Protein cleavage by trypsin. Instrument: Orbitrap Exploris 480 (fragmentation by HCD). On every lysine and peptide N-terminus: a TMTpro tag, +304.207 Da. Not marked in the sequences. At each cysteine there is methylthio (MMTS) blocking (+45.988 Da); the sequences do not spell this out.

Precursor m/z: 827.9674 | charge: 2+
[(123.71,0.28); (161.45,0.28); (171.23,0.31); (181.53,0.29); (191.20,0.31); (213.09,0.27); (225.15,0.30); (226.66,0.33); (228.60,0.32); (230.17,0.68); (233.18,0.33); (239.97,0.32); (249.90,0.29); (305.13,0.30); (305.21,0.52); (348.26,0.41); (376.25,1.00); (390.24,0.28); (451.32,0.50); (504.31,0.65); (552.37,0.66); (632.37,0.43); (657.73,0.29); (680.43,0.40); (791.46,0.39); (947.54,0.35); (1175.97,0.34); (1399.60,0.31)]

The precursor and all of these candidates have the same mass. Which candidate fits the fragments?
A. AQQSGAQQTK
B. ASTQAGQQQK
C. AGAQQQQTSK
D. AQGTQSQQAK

A - AQQSGAQQTK. Series b and y, matched ions: 6 for A, 2 for B, 4 for C and 3 for D.

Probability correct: 0.99
Marked peaks: 305.21 (intact tag), 348.26 (a1), 376.25 (b1), 451.32 (y1), 504.31 (b2), 552.37 (y2), 632.37 (b3), 680.43 (y3), 791.46 (y4-17)